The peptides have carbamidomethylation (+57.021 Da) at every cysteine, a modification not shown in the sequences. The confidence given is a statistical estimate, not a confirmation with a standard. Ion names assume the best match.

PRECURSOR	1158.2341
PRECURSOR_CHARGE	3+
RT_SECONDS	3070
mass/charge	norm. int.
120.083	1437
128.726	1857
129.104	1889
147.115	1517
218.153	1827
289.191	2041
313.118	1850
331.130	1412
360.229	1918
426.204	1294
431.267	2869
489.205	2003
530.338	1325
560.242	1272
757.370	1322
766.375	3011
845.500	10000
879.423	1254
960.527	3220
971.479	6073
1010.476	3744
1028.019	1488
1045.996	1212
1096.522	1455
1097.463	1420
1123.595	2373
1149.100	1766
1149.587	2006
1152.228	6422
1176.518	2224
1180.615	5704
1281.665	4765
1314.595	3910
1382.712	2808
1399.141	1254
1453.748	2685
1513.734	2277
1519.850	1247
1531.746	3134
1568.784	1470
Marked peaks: y1 +K = 147.115 | y2 +A = 218.153 | y3 +A = 289.191 | y4 +A = 360.229 | y5 +A = 431.267 | y6 +V = 530.338 | y9 +PAF = 845.500 | y10 +D = 960.527 | y11 +Y = 1123.595 | y12 +G = 1180.615 | y13 +T = 1281.665 | y14 +T = 1382.712 | y15 +A = 1453.748 | y16 +D = 1568.784 | y19^2 +PEF = 971.479 | y20^2 +L = 1028.019 | y23^2 +GGK = 1149.100 | b3 +ENS = 331.130 | b11 = 1176.518 | b15 = 1531.746 | b15^2 = 766.375 | b17^2 +PE = 879.423 | b19^2 +FD = 1010.476 | b20^2 +A = 1045.996 | b21^2 +T = 1096.522 | b25^2 = 1314.595 | y1-18 = 129.104 | b3-18 = 313.118 | b4-18 = 426.204 | b15-18 = 1513.734 | b15-18^2 = 757.370 | p-18^3 = 1152.228 | int. PEFD = 489.205 | int. PEFDA = 560.242 | Imm-F = 120.083
Top hit: ENSLDTGSKEDGGKLPEFDATTGYDPAFVAAAAK
Posterior probability: 99%
Mods: none
Molecular formula: C151H230N38O56
Theoretical neutral mass: 3471.6318 Da
Precursor mass error: +14.0 ppm
Intensity explained: 92%
Backbone bonds with an ion: 19 of 33
Organism: Carnobacterium divergens

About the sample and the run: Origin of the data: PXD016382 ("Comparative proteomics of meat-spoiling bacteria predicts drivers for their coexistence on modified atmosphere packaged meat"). Sample conditions: material: bacterial cells; medium: meat simulation medium; time: exponential growth phase. The sample was digested using trypsin. Which instrument and fragmentation? Q Exactive HF-X and HCD.